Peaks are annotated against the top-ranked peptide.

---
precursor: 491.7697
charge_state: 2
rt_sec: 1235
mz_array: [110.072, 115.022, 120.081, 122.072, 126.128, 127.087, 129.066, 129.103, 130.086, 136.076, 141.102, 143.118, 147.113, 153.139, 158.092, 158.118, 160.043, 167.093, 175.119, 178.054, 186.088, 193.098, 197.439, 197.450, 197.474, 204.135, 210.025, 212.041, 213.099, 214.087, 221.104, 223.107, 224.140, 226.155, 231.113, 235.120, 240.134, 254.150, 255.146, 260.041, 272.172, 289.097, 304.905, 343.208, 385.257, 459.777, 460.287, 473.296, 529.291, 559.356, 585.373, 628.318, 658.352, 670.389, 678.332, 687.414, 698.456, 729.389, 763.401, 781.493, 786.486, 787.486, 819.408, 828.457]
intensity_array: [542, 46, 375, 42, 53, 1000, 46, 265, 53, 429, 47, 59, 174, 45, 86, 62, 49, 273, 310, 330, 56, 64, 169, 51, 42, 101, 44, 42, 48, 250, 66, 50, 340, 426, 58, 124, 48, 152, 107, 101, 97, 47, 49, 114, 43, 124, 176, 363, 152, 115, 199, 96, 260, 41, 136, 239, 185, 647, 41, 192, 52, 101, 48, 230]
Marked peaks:
y1 +R 175.119
y2 +P 272.172
y3 +L 385.257
y6 +GSE 658.352
y7 +A 729.389
y8 +V 828.457
b2 +(cam)-PV 254.150
y1-NH3 158.092
y2-NH3 255.146
a1 127.087
a2 226.155
Best hit: (cam)-PVAGSELPR
Estimated confidence: 0.85
PTMs: carbamidomethylation on the N-terminus
Elemental formula: C42H71N13O14
Precursor error: +0.5 ppm
Protein match: Thymidylate synthase (TYMS, P04818)
Location: 2-10
Species: Homo sapiens
Precursor neutral mass: 981.525 Da

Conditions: Sample: Homo sapiens. Recorded for this sample: strain: SW1353. The protease here was trypsin. For these measurements the instrument was Q Exactive HF.